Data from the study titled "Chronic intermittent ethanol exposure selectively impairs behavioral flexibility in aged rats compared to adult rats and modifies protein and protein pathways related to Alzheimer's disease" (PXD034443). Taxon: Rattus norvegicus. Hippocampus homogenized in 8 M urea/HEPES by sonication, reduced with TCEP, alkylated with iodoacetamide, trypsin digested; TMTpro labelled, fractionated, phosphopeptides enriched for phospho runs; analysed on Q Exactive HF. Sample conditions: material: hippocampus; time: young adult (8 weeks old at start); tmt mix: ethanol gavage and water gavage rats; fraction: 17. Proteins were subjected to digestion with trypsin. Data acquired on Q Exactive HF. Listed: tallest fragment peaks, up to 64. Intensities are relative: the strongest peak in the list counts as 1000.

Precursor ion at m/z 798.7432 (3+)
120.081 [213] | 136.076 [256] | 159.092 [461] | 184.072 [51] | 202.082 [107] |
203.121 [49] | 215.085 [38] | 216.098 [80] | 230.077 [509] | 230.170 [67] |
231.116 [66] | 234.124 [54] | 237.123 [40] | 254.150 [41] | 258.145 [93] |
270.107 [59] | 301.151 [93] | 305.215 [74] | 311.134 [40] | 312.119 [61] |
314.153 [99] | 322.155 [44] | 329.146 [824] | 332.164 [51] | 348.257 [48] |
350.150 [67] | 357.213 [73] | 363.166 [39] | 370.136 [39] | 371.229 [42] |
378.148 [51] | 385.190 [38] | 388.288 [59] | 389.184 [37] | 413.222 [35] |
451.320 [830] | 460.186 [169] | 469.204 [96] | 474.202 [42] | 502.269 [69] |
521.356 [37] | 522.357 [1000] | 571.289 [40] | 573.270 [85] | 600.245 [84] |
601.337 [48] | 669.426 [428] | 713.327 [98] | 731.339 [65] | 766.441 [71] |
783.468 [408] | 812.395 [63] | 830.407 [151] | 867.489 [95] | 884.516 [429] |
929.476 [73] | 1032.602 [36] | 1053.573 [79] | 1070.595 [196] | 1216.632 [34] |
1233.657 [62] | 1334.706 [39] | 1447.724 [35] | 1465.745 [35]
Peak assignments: 120.081 [Imm-F], 136.076 [Imm-Y], 159.092 [Imm-W], 202.082 [a2], 203.121 [VM-CO internal], 216.098 [TN internal], 230.077 [b2], 231.116 [VM internal], 258.145 [SAV internal], 301.151 [a3], 305.215 [tag ion], 311.134 [b3-H2O], 312.119 [b3-NH3], 314.153 [MLS-H2O internal], 322.155 [YW-CO internal], 329.146 [b3], 332.164 [MLS internal], 350.150 [YW internal], 357.213 [SAVV internal], 363.166 [TNF internal], 371.229 [LSAV internal], 451.320 [y1], 460.186 [b4], 522.357 [y2], 573.270 [b5], 669.426 [y3], 713.327 [b7-H2O], 731.339 [b7], 766.441 [y4-NH3], 783.468 [y4], 812.395 [b8-H2O], 830.407 [b8], 867.489 [y5-NH3], 884.516 [y5], 929.476 [b9], 1053.573 [y6-NH3], 1070.595 [y6], 1216.632 [y7-NH3], 1233.657 [y7], 1334.706 [y8], 1447.724 [y9-H2O], 1465.745 [y9]
Ranking:
1) NDVMLSAVVMTYWTNFAK(+304.21) | 99%
PTMs: a TMTpro tag on K18; Chemical formula: C103[13C]7H169N23[15N]2O30S2; Calculated monoisotopic mass: 2393.2084 Da; Precursor error: -0.3 ppm; Bond coverage: 15 of 17; Order taken from the database: N1-D2, S6-A7